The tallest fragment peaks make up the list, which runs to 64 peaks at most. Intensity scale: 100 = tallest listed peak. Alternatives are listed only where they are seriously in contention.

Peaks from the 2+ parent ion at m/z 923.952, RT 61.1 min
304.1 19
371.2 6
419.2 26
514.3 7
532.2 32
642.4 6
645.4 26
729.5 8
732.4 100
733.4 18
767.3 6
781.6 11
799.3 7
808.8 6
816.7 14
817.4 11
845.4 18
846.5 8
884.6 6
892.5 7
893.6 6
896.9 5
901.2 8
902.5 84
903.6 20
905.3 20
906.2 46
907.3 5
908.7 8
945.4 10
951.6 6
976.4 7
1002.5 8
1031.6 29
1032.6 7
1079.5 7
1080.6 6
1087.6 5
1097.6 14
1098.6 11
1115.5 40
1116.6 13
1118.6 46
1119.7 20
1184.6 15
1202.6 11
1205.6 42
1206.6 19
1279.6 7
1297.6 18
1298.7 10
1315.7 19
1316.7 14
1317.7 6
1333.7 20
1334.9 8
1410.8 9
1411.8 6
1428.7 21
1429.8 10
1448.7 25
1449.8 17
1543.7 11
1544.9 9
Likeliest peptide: VDALDQSSEGLSIIDER (99%)
Formula: C76H127N21O32 | Precursor neutral mass: 1845.889 Da
Assignments: y2 (304.1), y3 (419.2), y4 (532.2), y5 (645.4), y6 (732.4), y7 (845.4), y8 (902.5), y9 (1031.6), y10 (1118.6), y11 (1205.6), y12 (1333.7), y13 (1448.7), y14^2 (781.6), y15^2 (817.4), b6 (642.4), b7 (729.5), b9 (945.4), b10 (1002.5), b11 (1115.5), b12 (1202.6), b14 (1428.7), b15 (1543.7), y8-H2O (884.6), b8-NH3 (799.3), b11-H2O (1097.6), b12-H2O (1184.6), b13-H2O (1297.6), b14-H2O (1410.8), a4 (371.2), a11 (1087.6), b13 or y12-H2O (1315.7), y6 iso1 (733.4), y7 iso1 (846.5), y8 iso1 (903.6), y9 iso1 (1032.6), b11-H2O iso1 (1098.6), b11 iso1 (1116.6), y10 iso1 (1119.7), y11 iso1 (1206.6), b13-H2O iso1 (1298.7), y12 iso1 (1334.9), b14 iso1 (1429.8), y13 iso1 (1449.8), b15 iso1 (1544.9)

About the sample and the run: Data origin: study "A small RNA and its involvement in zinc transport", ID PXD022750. Sample organism: Haloferax volcanii. Cleaved with trypsin. Run on LTQ Orbitrap Velos, fragmented with CID. Fragment masses are of low resolution, good to about 0.5 m/z.